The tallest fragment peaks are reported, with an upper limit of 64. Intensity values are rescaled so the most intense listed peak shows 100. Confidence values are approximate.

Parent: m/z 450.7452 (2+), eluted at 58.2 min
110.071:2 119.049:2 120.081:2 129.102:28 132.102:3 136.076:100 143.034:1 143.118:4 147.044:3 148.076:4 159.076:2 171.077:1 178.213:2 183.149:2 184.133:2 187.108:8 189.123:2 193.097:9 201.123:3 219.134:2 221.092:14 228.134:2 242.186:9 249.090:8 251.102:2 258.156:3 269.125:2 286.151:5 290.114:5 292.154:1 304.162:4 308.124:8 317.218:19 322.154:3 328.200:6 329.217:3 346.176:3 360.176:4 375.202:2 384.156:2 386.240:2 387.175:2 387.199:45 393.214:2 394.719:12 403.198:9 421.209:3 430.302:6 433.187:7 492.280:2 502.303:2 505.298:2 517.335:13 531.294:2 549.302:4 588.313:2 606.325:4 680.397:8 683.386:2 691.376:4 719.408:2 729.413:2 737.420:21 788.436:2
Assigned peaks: 132.102 = y1; 136.076 = imm(Y); 189.123 = y2; 193.097 = a2; 201.123 = SL internal; 221.092 = b2; 242.186 = LK internal; 251.102 = YS internal; 290.114 = GYS-18 internal; 308.124 = GYS internal; 317.218 = y3; 329.217 = SLK internal; 384.156 = b3; 386.240 = SLKG internal; 421.209 = GYSL internal; 430.302 = y4; 492.280 = YSLK internal; 517.335 = y5; 680.397 = y6; 719.408 = y7-18; 737.420 = y7
Peptide: YGYSLKGI
Probability correct: 0.99
Chemical formula: C43H65N9O12 | Calculated mass: 899.4753 Da | Share of listed intensity explained: 53% | Organism: Homo sapiens | Observed mass: 899.476 Da | Stretches of unproven order: none

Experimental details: Sample organism: Homo sapiens. Conditions of this sample: extract: HLA-I bound peptides (immunoprecipitation). The peptides under study were measured in the absence of a protease digestion step. Mass spectrometer Orbitrap Fusion Lumos, fragmentation HCD.